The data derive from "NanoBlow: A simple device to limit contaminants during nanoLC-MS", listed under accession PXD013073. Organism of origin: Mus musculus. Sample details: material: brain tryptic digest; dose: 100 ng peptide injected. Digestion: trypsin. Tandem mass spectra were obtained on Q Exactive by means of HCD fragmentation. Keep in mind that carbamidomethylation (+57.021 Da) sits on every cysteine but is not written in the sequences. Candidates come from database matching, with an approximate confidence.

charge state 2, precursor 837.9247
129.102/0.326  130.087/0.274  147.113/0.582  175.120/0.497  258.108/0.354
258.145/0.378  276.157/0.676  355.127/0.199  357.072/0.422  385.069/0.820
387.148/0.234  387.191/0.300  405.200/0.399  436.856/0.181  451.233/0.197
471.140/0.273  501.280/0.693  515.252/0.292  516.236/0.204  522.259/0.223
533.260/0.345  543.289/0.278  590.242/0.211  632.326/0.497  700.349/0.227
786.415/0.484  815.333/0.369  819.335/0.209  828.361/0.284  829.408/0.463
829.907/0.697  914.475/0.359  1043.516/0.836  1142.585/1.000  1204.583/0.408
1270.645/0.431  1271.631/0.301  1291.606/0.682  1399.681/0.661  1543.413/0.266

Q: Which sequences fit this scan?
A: RGTVEGSVQEVQEEK
Match confidence: secure, 99%

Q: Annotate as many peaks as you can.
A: y1-H2O 129.102 | y1-NH3 130.087 | y1 147.113 | internal-QE 258.108 | y2-H2O 258.145 | y2 276.157 | y3-H2O 387.191 | y3 405.200 | y4-H2O 515.252 | y4-NH3 516.236 | b10++ 522.259 | y4 533.260 | b5 543.289 | y5 632.326 | b13++ 700.349 | b8 786.415 | parent-NH3++ 829.408 | parent-NH3++ iso1 829.907 | b9 914.475 | b10 1043.516 | b11 1142.585 | b12 1270.645 | b13 1399.681

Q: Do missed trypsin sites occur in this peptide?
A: 1 missed: after R1.